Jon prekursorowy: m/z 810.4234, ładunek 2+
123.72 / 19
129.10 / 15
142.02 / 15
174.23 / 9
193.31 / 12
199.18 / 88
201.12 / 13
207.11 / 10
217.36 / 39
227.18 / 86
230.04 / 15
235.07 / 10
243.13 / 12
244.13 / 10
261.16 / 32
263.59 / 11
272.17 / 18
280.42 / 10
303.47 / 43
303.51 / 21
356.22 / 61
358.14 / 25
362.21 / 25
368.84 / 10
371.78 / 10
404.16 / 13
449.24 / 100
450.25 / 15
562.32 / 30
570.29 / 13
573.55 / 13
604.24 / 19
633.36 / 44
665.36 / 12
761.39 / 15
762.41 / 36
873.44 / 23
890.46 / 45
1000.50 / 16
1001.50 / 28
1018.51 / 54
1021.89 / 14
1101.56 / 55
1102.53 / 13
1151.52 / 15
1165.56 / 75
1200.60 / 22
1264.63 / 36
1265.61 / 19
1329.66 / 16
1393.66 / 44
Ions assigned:
- 261.16: y2
- 362.21: y3
- 449.24: y4
- 562.32: y5
- 633.36: y6
- 762.41: y7
- 890.46: y8
- 1018.51: y9
- 1165.56: y10
- 1264.63: y11
- 1393.66: y12
- 227.18: b2
- 356.22: b3
- 129.10: y1-H2O
- 244.13: y2-NH3
- 873.44: y8-NH3
- 1000.50: y9-H2O
- 1001.50: y9-NH3
- 1101.56: y10-CH4SO
- 1329.66: y12-CH4SO
- 199.18: a2
- 201.12: internal IS
- 243.13: internal LE
- 404.16: internal M(ox)QQ
ID: ILEVM(ox)QQEAISTNK (confident)
Mods: oxidation on M5 | Monoisotopic mass: 1618.8236 Da | Error: +5.3 ppm | Intensity explained: 68% | Bond coverage: 11 of 13 | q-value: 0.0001 | Protein: IGF-II mRNA-binding protein, isoform L (Imp, M9NF14) | Order not fixed by the main ion series: N13-K14

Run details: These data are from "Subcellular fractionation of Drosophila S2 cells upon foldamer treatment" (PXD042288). This one is from Drosophila melanogaster. The sample: material: cultured cells; medium: Schneider's Drosophila medium; time: 48 h. Protein cleavage by trypsin. Acquired on Q Exactive HF with HCD.